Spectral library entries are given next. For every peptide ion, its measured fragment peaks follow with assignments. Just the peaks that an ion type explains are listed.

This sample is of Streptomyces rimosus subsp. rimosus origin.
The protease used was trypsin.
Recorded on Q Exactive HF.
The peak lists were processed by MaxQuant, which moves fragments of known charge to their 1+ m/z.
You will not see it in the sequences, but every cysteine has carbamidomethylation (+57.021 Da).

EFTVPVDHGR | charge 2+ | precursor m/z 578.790
84.045 7 immonium E-H2O
102.056 7 a1
110.072 57 immonium H
112.087 6 immonium R-NH3
120.081 20 immonium F
158.093 7 y1-NH3
175.120 38 y1
249.123 20 a2
259.109 13 b2-H2O
277.119 9 b2
360.156 27 b3-H2O
369.201 28 y3
378.167 9 b3
680.348 100 y6
880.465 11 y8
P(correct): 0.99

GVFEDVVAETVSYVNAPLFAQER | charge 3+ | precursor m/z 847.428
175.119 6 y1
183.149 5 internal-PL-CO
211.144 4 internal-PL
214.119 3 internal-VN
223.108 3 internal-SY-CO
249.124 2 internal-FE-CO
251.103 3 internal-SY
277.118 7 internal-FE
300.155 2 internal-VAE
304.164 7 b3
358.213 2 internal-PLF
392.145 11 internal-FED
432.220 3 y3
433.209 4 b4
491.214 4 internal-VFED
503.258 10 y4
530.223 3 b5-H2O
548.234 5 b5
619.309 3 a6
629.293 3 b6-H2O
647.304 10 b6
650.326 20 y5
746.372 6 b7
763.410 9 y6
817.409 4 b8
843.435 5 y7-NH3
860.463 100 y7
931.500 20 y8
946.452 4 b9
1045.543 49 y9
1144.611 19 y10
1215.589 2 b12-H2O
1307.675 8 y11
1377.679 5 y12-NH3
1394.708 18 y12
1493.775 2 y13
P(correct): 0.99

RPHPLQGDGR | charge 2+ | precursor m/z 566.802
86.097 1 immonium L/I
110.072 7 immonium H
112.087 5 immonium R-NH3
157.109 5 y1-H2O
158.093 2 y1-NH3
175.119 6 y1
215.114 1 y2-NH3
232.141 36 y2
237.135 2 b2-NH3
254.162 5 b2
373.212 2 b3-H2O
391.222 2 b3
431.221 1 y8-H2O 2+
440.227 1 y8 2+
488.756 1 y9 2+
557.799 9 p-H2O 2+
742.386 6 y7
879.441 3 y8
883.452 1 b8-H2O
884.441 6 b8-NH3
901.465 23 b8
976.497 8 y9
1132.597 100 p
P(correct): 0.99

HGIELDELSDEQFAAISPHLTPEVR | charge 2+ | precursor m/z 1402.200
195.088 3 b2
274.188 4 y2
290.163 2 b3-H2O
308.172 3 b3
358.161 1 internal-ELD
437.215 5 b4
500.284 10 y4
550.301 3 b5
601.332 9 y5
647.321 1 b6-H2O
665.326 9 b6
714.416 3 y6
794.367 6 b7
851.475 1 y7
879.458 3 a8
907.451 6 b8
948.528 17 y8
994.487 2 b9
1035.562 20 y9
1109.510 7 b10
1148.647 6 y10
1219.682 4 y11
1238.560 4 b11
1290.724 5 y12
1366.614 3 b12
1437.788 6 y13
1513.681 3 b13
1565.848 5 y14
1584.731 3 b14
1655.761 6 b15
1694.888 11 y15
1768.841 10 b16
1809.911 5 y16
1837.879 2 b17-H2O
1855.877 7 b17
1896.944 13 y17
2010.040 3 y18
2089.989 1 b19
2139.071 4 y19
2254.105 5 y20
2496.226 2 y22
2666.336 4 y24
2803.398 100 p
P(correct): 0.99

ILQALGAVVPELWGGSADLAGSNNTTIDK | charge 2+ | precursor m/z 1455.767
200.103 11 internal-QA
242.150 26 internal-LQ
262.140 11 y2
313.188 54 internal-LQA
340.185 17 internal-PEL
341.220 13 internal-LGAV
355.235 44 b3
426.272 84 b4
476.274 11 y4
539.357 33 b5
596.377 20 b6
639.422 17 a7
650.395 20 b7-NH3
667.416 85 b7
691.365 12 y6
738.493 16 a8
749.463 15 b8-NH3
766.484 90 b8
805.407 19 y7
865.553 32 b9
892.438 19 y8
949.460 72 y9
1020.499 52 y10
1133.583 72 y11
1248.611 30 y12
1319.649 21 y13
1406.681 18 y14
1463.700 32 y15
1503.702 11 y16-NH3
1520.722 100 y16
1706.800 67 y17
1819.885 35 y18
2028.968 34 y20-NH3
2045.977 10 y20
2127.036 14 y21-H2O
2145.062 93 y21
2244.122 31 y22
2372.191 36 y24
P(correct): 0.99